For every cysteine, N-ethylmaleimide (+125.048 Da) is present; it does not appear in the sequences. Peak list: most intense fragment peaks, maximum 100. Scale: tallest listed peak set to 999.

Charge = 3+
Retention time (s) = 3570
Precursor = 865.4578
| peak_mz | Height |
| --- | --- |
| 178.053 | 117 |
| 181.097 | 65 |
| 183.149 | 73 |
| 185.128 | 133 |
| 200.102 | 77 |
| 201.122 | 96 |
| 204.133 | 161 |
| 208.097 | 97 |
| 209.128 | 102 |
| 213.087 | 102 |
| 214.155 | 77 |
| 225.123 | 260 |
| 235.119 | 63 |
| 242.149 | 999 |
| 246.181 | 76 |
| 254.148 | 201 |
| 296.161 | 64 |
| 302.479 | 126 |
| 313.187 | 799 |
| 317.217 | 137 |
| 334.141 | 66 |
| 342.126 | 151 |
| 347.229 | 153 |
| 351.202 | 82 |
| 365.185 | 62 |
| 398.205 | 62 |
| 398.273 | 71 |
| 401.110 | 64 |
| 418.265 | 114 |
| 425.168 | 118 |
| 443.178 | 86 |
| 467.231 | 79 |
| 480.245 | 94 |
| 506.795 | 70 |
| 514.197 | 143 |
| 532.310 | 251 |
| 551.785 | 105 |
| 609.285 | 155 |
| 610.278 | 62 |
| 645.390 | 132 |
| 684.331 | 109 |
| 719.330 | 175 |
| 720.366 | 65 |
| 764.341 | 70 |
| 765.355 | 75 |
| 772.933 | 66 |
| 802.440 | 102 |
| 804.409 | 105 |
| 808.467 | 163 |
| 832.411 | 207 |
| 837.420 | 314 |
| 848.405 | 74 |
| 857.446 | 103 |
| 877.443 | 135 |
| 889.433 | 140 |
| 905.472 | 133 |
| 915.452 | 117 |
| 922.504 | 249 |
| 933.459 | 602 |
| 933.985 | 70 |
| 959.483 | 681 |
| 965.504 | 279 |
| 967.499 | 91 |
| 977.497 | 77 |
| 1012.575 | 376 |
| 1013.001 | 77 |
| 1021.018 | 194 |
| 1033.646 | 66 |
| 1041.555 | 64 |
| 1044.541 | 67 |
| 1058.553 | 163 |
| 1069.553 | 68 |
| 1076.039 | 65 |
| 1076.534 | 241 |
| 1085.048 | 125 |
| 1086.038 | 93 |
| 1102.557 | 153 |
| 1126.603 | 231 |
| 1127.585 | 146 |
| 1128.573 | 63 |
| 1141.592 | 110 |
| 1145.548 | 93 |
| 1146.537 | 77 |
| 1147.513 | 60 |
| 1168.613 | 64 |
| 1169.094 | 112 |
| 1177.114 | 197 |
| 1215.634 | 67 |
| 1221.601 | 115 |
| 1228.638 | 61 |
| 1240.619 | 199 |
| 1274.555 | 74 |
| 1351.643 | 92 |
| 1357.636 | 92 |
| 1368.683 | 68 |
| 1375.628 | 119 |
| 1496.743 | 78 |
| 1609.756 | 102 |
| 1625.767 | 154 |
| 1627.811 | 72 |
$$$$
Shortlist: {"LQALQSSLKEQQNGFNYLNATVK": "99%"}
Modified residues: none; Chemical formula: C114H184N32O37; Matched intensity: 42%; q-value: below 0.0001; Protein match: Dystrophin (Dmd, P11530); Position in protein: 983-1005; Precursor neutral mass: 2593.352 Da
Matched peaks:
* 185.128 = internal AL
* 200.102 = internal QA
* 201.122 = y4-17^2+
* 214.155 = a2
* 225.123 = b2-17
* 242.149 = b2
* 246.181 = y2
* 296.161 = b3-17
* 313.187 = b3
* 347.229 = y3
* 418.265 = y4
* 532.310 = y5
* 645.390 = y6
* 808.467 = y7
* 877.443 = y15^2+
* 905.472 = y8-17
* 922.504 = y8
* 933.985 = y16^2+
* 977.497 = y17^2+
* 1021.018 = y18^2+
* 1069.553 = y9
* 1076.039 = y19-18^2+
* 1076.534 = y19-17^2+
* 1085.048 = y19^2+
* 1126.603 = y10
* 1141.592 = y20^2+
* 1168.613 = y21-17^2+
* 1177.114 = y21^2+
* 1215.634 = b22-18^2+
* 1240.619 = y11
* 1351.643 = y12-17
* 1368.683 = y12
* 1496.743 = y13
* 1625.767 = y14

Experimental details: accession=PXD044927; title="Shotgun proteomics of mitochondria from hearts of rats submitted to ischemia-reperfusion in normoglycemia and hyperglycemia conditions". In terms of species, the sample is from Rattus norvegicus. Sample details: material: cardiac mitochondria; treatment: ex vivo ischemia-reperfusion; medium: hyperglycemic Krebs-Henseleit buffer. Cleaved with trypsin. MS instrument: Q Exactive HF.